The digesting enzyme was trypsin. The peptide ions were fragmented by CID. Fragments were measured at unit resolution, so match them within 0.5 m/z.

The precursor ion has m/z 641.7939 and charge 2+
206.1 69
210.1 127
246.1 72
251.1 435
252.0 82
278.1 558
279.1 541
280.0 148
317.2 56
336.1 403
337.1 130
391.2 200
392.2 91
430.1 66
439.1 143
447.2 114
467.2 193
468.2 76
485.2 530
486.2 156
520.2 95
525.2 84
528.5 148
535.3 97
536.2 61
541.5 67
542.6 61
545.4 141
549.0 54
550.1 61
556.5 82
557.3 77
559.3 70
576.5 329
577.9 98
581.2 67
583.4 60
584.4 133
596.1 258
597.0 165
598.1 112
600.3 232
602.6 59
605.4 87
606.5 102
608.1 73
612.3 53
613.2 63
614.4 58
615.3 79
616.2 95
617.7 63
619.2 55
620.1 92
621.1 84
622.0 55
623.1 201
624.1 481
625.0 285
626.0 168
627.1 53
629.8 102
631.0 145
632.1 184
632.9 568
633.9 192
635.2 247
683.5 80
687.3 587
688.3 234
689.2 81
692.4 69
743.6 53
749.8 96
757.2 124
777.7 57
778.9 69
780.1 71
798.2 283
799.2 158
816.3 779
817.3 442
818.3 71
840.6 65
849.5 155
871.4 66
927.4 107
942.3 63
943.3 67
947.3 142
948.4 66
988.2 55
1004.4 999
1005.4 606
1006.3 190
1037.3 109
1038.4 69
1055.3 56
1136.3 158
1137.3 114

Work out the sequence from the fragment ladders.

The precursor, m/z 641.7939 with charge state 2+, has neutral mass 1281.573 Da.

y fragments, read from the C-terminus, starting with one water and one proton (19.018):
y2 246.1: +227.1 = a gap, perhaps A + R, or K/Q + V, or L/I + N
y3 317.2: +71.1 = A
y5 485.2: +168.0 = a gap, perhaps A + P
y6 600.3: +115.1 = D
y7 687.3: +87.0 = S
y8 816.3: +129.0 = E
y9 947.3: +131.0 = M
y10 1004.4: +57.1 = G
From the end of the y ladder to the whole peptide (MH+): 278.2 = a gap, perhaps D + Y, or F + M, or M + M(+15.99)

b ions read from the N-terminal end; the starting point is a proton (1.007):
b ion 336.1: +335.1 = a gap of unknown composition
b ion 596.1: +260.0 = a gap, perhaps E + M, or F + L/I, or L/I + M(+15.99), or P + Y
b ion 798.2: +202.1 = a gap, perhaps A + M, or D + S, or T + T
b ion 1037.3: +239.1 = a gap of unknown composition
b ion 1136.3: +99.0 = V
MH+ minus water minus the last b ion: 128.3 = K/Q

So far the sequence reads [gap 278.2]GMESD[gap 168.0]AV(K/Q), with masses in place of the unread parts.

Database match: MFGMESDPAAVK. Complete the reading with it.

- MF: calculated 278.109, observed 278.2
- PA: calculated 168.090, observed 168.0
The peptide's calculated mass is 1281.573 Da.

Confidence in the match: 99%
Fragment ions: 1004.4: y10; 816.3: y8; 1005.4: y10 isotope; 687.3: y7; 632.9: prec-H2O²⁺; 485.2: y5; 817.3: y8 isotope; 251.1: a2; 336.1: b3; 576.5: y11²⁺; 798.2: b7; 596.1: b5; 688.3: y7 isotope; 600.3: y6; 467.2: b4 or y5-H2O; 1136.3: b11; 799.2: b7 isotope; 486.2: y5 isotope; 439.1: a4; 947.3: y9; 1137.3: b11 isotope; 1037.3: b10; 246.1: y2; 780.1: b7-H2O; 1038.4: b10 isotope; 948.4: y9 isotope; 317.2: y3